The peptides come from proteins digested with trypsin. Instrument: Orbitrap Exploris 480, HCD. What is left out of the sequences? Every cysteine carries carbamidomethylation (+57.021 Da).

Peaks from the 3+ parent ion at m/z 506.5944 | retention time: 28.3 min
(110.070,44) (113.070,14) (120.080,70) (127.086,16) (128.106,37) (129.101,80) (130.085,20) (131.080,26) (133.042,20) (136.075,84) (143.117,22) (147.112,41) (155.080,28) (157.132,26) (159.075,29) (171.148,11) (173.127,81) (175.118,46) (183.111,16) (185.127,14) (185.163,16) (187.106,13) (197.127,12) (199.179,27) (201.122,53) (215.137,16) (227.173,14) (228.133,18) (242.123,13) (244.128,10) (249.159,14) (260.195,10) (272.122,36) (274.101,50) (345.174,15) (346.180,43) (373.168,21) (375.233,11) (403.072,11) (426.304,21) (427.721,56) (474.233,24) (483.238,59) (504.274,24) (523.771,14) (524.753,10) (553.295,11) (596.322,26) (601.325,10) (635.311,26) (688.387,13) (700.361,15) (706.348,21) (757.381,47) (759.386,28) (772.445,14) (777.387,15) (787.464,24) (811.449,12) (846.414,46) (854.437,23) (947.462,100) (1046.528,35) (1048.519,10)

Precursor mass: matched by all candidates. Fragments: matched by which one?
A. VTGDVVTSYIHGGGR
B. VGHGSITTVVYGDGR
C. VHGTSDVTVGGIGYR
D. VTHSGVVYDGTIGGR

Best fit: A

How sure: 0.99
Identified fragments: 175.118 y1 | 346.180 y4 | 483.238 y5 | 242.123 y5++ | 596.322 y6 | 846.414 y8 | 947.462 y9 | 474.233 y9++ | 1046.528 y10 | 523.771 y10++ | 201.122 b2 | 373.168 b4 | 759.386 b8 | 183.111 b2-H2O | 553.295 b6-H2O | 173.127 a2 | 345.174 a4 | 131.080 int. TG-CO | 159.075 int. TG | 272.122 int. GDV | 274.101 int. TGD | 110.070 Imm-H | 136.075 Imm-Y